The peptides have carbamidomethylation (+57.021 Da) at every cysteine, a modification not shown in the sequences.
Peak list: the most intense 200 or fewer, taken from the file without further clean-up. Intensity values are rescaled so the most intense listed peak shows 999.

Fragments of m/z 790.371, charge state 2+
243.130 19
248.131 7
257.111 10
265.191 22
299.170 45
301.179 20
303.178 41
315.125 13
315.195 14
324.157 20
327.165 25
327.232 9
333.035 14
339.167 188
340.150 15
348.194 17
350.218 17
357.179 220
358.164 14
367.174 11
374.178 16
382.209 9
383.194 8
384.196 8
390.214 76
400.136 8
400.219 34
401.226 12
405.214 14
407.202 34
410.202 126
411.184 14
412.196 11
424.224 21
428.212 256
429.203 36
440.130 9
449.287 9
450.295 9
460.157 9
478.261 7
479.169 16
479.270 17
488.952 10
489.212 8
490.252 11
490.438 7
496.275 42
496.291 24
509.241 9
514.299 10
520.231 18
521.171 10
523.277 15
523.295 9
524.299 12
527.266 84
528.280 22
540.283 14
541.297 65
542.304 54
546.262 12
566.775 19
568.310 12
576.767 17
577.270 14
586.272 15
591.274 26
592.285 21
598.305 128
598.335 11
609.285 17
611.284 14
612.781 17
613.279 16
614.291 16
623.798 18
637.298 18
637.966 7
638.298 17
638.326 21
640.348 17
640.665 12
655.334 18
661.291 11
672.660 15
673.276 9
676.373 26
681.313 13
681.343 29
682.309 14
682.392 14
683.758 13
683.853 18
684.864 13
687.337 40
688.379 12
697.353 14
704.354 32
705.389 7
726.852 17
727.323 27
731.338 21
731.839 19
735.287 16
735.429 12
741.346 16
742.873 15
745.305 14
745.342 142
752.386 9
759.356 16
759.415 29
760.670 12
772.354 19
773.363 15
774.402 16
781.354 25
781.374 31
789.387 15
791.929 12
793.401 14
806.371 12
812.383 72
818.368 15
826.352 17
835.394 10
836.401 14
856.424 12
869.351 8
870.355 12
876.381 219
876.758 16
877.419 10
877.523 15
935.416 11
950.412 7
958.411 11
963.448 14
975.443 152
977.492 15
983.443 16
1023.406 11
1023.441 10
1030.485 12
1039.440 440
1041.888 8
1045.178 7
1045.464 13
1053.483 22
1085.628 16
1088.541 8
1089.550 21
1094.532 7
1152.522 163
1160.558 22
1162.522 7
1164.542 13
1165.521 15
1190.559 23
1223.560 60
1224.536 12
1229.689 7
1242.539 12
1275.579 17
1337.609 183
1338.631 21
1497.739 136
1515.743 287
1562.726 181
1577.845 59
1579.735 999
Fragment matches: b2 = 243.130, int INA = 299.170, y3 = 303.178, b3-H2O = 339.167, b3-NH3 = 340.150, int AIY = 348.194, b3 = 357.179, y4 = 390.214, a4 = 400.219, a4 iso1 = 401.226, b4-H2O = 410.202, b4-NH3 = 411.184, b4 = 428.212, y9(2+) = 520.231, b5-H2O = 523.295, y5 = 527.266, b5 = 541.297, y10(2+) = 576.767, y10(2+) iso1 = 577.270, y6 = 598.305, y7-CH4SO = 681.343, b6-NH3 = 687.337, b6 = 704.354, y7-H2O = 727.323, y7 = 745.342, prec-H2O(2+) = 781.374, y8-CH4SO = 812.383, b7-NH3 = 818.368, b7 = 835.394, y8 = 876.381, y9-CH4SO = 975.443, y9 = 1039.440, b9 = 1053.483, y10 = 1152.522, y11 = 1223.560, y12 = 1337.609, prec = 1579.735
Interpretation: EINAIYMM[Oxidation]AHSGAR
Match confidence: confident, 99%
Formula: C66H106N20O21S2; Theoretical neutral mass: 1578.7283 Da; Explained intensity: 61%; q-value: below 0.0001; Protein's organism: Caulobacter vibrioides

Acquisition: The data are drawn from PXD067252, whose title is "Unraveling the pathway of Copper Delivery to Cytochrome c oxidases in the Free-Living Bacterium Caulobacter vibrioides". The specimen is from Caulobacter vibrioides NA1000. Sample conditions: strain: NA1000; material: whole cells. Protein cleavage by trypsin. MS/MS acquired on timsTOF Pro.